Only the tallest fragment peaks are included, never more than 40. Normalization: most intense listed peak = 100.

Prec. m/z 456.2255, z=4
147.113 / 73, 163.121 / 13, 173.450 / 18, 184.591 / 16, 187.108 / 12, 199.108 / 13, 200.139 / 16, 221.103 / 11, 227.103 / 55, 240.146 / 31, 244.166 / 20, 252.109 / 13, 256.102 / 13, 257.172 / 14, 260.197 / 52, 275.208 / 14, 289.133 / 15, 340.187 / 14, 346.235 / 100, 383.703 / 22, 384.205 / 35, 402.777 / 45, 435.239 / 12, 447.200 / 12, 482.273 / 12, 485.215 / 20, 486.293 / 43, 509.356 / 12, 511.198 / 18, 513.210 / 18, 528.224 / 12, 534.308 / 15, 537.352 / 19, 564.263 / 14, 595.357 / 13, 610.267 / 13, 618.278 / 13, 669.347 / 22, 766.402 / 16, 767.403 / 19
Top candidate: KM(+15.99)HDVVEHNETPELK
P(correct): 90%
Molecular formula: C77H124N22O27S; Precursor error: +0.1 ppm; Share of listed intensity explained: 27%; Bonds covered: 5 of 14; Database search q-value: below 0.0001; Protein match: Large ribosomal subunit protein uL30 (rpmD, Q8RIH4); Residues: 30-44; Species: Fusobacterium nucleatum; Precursor neutral mass: 1820.873 Da; Residues the ladder does not order: K1-D4, V5-E10, P12-E13
Peaks accounted for: 147.11 is y1 | 260.20 is y2 | 486.29 is y4 | 528.22 is b4 | 618.28 is b10 2+ | 511.20 is b4-NH3 | 256.10 is b4-NH3 2+ | 610.27 is b5-NH3 | 340.19 is internal-PEL

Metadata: Organism(s): Fusobacterium nucleatum subsp. nucleatum ATCC 23726. Experimental condition: strain: ATCC 23726; material: cells; genome: NZ_CP028109.1. Proteolytic enzyme: trypsin. Note that the data were acquired on Orbitrap Fusion with HCD fragmentation.